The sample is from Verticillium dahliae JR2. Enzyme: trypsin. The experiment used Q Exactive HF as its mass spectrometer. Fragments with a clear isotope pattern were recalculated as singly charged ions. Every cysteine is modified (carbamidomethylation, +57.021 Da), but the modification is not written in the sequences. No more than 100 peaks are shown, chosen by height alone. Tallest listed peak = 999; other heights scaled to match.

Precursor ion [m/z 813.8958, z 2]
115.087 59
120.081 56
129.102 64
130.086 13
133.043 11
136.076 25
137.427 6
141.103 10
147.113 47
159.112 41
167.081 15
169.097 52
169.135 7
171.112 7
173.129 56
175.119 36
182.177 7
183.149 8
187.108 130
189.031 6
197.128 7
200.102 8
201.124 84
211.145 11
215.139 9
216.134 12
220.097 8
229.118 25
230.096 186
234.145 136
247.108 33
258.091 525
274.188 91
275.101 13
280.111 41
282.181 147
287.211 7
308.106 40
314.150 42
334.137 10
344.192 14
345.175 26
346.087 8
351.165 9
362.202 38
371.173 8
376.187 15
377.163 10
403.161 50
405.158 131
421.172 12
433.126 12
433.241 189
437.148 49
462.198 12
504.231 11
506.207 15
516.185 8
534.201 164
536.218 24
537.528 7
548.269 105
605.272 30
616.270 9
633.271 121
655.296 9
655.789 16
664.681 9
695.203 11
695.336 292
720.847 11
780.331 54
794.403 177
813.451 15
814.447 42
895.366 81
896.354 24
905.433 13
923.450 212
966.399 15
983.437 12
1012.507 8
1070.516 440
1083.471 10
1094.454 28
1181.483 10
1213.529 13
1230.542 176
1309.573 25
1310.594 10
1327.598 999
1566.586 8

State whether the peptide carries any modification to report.
Modifications to report: none.

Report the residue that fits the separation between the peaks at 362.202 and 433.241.
Gap: 71.039 | Match: alanine (A) | Residue mass: 71.037

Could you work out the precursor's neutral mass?
First m/z − 1.00728, then × 2: 1625.777 Da.

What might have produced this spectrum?
VSIPCFEVFDAQSK
Match probability: 99%

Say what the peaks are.
mz,ion
1327.598,y11+
258.091,int. PC
1070.516,y9+
695.336,y6+
923.450,y8+
433.241,y4+
230.096,int. PC-CO
794.403,y7+
1230.542,y10+
534.201,int. PCFE
282.181,b3-H2O+
234.145,y2+
405.158,int. PCF
187.108,b2+
633.271,int. PCFEV
548.269,y5+
201.124,int. SI
129.102,y1-H2O+
173.129,int. SI-CO
120.081,immonium F
169.097,b2-H2O+
437.148,int. CFE
147.113,y1+
159.112,a2+
280.111,int. CF-CO
308.106,int. CF
362.202,y3+
345.175,y3-NH3+
229.118,int. EV
536.218,int. CFEV
655.789,y11-NH3++
376.187,int. FEV
344.192,y3-H2O+
905.433,y8-H2O+
130.086,y1-NH3+
1213.529,y10-NH3+
216.134,y2-H2O+
462.198,int. FDAQ
211.145,int. IP
720.847,y12++
133.043,immonium C(cam)
334.137,int. FDA
655.296,y11-H2O++
200.102,int. AQ
371.173,int. IPC
183.149,int. IP-CO

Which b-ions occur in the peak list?
b2.

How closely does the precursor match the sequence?
Calculated m/z: 813.8952; error: +0.7 ppm.

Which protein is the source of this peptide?
Transketolase (BJF96_g2608, A0A2J8FS45), residues 586 to 599.